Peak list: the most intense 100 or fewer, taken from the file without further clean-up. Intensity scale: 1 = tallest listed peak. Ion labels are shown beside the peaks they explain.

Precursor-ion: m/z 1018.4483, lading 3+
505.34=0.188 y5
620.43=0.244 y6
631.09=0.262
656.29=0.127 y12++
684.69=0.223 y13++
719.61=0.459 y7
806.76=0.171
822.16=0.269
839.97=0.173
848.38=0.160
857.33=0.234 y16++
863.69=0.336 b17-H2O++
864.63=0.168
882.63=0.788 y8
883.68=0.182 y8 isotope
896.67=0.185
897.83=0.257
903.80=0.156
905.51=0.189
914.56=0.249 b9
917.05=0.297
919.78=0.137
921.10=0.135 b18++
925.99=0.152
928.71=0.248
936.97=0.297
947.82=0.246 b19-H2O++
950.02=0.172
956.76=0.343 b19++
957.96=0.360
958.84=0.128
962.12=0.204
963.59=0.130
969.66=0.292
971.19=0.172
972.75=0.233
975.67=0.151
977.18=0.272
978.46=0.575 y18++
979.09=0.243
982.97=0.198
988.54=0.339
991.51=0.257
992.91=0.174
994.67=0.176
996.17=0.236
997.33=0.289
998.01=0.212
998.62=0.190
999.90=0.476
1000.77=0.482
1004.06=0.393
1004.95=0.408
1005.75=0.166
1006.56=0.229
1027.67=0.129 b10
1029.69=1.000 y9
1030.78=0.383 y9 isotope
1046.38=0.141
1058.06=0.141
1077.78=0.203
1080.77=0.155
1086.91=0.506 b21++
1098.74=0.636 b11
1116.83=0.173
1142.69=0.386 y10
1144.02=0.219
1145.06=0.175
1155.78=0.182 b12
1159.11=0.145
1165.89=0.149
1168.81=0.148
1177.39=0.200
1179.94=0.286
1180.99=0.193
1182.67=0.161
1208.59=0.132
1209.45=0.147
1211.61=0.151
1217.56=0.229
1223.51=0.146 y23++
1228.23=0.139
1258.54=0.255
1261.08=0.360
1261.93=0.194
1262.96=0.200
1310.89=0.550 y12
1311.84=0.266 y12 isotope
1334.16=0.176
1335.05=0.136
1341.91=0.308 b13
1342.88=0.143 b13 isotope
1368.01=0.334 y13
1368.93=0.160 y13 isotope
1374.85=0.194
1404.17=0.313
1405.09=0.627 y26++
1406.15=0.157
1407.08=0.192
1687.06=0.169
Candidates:
- GMGLSM(+31.99)GTM(+15.99)IAGWDETGPALFYVDSEGGR	0.45
- GM(+31.99)GLSMGTM(+15.99)IAGWDETGPALFYVDSEGGR	0.30
- GM(+15.99)GLSM(+31.99)GTMIAGWDETGPALFYVDSEGGR	0.10
The fragments leave the site open.
Observed mass: 3052.323 Da

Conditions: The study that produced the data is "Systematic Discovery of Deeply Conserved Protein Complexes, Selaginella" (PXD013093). The sample comes from Selaginella moellendorffii. Sample details: run type: fraction series; material: green tissue; extract: native protein extract, size exclusion chromatography; fraction: SEC fraction 12. Peptides were generated by digestion with trypsin. Source instrument: Orbitrap Fusion Lumos. Fragments were measured at unit resolution, so match them within 0.5 m/z.